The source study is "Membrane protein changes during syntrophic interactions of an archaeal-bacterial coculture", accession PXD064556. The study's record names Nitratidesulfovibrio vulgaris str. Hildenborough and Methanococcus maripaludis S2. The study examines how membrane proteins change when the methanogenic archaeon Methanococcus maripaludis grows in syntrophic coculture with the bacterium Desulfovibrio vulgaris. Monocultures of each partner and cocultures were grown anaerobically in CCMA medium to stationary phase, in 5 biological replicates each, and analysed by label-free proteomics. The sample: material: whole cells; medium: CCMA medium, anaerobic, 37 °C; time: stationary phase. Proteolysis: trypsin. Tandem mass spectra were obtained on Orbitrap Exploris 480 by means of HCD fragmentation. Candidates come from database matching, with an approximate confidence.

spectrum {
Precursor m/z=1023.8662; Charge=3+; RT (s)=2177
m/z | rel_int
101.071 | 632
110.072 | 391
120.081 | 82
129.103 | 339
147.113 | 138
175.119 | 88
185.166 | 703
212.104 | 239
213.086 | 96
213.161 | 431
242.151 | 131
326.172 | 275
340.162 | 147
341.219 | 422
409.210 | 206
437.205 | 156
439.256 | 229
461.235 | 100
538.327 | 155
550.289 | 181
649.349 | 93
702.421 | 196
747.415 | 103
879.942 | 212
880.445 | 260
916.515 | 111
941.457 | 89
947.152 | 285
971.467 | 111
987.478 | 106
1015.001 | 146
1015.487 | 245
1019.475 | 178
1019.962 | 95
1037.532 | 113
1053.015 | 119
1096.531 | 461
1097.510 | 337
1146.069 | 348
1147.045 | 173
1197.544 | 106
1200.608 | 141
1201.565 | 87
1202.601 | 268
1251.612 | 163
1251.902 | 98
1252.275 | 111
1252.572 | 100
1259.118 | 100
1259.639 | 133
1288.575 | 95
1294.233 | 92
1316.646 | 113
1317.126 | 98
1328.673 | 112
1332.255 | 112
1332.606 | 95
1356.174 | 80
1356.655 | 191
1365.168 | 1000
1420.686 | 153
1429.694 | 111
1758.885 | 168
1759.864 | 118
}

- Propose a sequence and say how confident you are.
    VIQPDILVSMSQPAFDKYGYDLKENAK (99%)

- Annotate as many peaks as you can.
  - 1365.168: y24^2
- 185.166: a2
- 101.071: Imm-Q
- 1096.531: y19^2
- 213.161: b2
- 341.219: b3
- 1146.069: y20^2
- 129.103: y1-H2O
- 326.172: int(PDI)
- 1202.601: y21^2
- 880.445: y15^2 isotope
- 439.256: int(PDIL)
- 879.942: y15^2
- 702.421: y6
- 1356.655: y24-NH3^2
- 1758.885: y15
- 538.327: int(PDILV)
- 1420.686: y25-NH3^2
- 1200.608: y10
- 147.113: y1
- 242.151: int(IQ)
- 1053.015: y18^2
- 1316.646: y23^2
- 1037.532: y9
- 1328.673: y11
- 987.478: y17^2
- 1259.118: y22^2
- 461.235: y4
- 213.086: int(PD)
- 649.349: b6-NH3
- 120.081: Imm-F
- 1356.174: y24-H2O^2

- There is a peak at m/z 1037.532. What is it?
  The peak at m/z 1037.532 is the ion y9, which here means the last 9 residues (GYDLKENAK), charge 1+.

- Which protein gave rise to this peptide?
  2-oxoglutarate oxidoreductase gamma subunit (korG, Q6LXN4, Methanococcus maripaludis), residues 65 to 91.

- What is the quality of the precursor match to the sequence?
  +7.8 ppm, based on a calculated m/z of 1023.8582.

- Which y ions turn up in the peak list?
  y1, y4, y6, y9, y10, y11, y15, y17, y18, y19, y20, y21, y22, y23 and y24.